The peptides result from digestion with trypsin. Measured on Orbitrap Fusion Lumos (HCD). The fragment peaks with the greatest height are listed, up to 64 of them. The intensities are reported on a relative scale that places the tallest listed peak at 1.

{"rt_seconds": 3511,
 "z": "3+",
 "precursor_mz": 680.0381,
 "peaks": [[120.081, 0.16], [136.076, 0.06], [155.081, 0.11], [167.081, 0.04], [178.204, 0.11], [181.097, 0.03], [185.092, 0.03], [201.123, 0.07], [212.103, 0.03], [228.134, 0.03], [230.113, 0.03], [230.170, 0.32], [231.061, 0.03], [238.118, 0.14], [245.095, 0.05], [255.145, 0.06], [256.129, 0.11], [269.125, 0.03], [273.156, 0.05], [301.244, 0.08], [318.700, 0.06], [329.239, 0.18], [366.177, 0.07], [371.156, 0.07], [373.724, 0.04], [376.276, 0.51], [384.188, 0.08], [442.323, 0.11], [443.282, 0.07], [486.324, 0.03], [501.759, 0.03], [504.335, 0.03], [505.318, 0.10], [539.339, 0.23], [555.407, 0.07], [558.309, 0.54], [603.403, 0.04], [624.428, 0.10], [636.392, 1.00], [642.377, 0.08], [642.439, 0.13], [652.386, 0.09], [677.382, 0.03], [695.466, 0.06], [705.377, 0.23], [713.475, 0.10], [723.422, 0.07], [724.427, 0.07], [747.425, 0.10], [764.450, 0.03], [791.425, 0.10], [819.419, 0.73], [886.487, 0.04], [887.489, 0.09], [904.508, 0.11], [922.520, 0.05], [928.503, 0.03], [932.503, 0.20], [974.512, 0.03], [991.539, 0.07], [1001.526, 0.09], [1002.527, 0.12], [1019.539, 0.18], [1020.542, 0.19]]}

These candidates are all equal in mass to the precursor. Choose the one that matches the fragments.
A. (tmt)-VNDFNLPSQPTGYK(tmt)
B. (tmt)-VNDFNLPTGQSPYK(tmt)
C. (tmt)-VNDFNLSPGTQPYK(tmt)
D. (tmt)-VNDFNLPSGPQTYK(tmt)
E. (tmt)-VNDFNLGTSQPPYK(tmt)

Which one? C, (tmt)-VNDFNLSPGTQPYK(tmt).

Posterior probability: 99%
Identified fragments:
376.276	y(1)+
539.339	y(2)+
636.392	y(3)+
318.700	y(3)++
764.450	y(4)+
922.520	y(6)+
329.239	b(1)+
443.282	b(2)+
558.309	b(3)+
705.377	b(4)+
819.419	b(5)+
932.503	b(6)+
1019.539	b(7)+
747.425	y(4)-NH3+
904.508	y(6)-H2O+
1001.526	b(7)-H2O+
301.244	a(1)+
677.382	a(4)+
791.425	a(5)+
991.539	a(7)+
155.081	PG internal
167.081	SP-H2O internal
185.092	SP internal
201.123	LS internal
212.103	TQ-H2O internal
228.134	NL internal
230.113	TQ internal
238.118	PGT-H2O internal
256.129	PGT internal
384.188	PGTQ internal
120.081	Imm-F
136.076	Imm-Y
230.170	whole tag
1020.542	b(7)+ isotope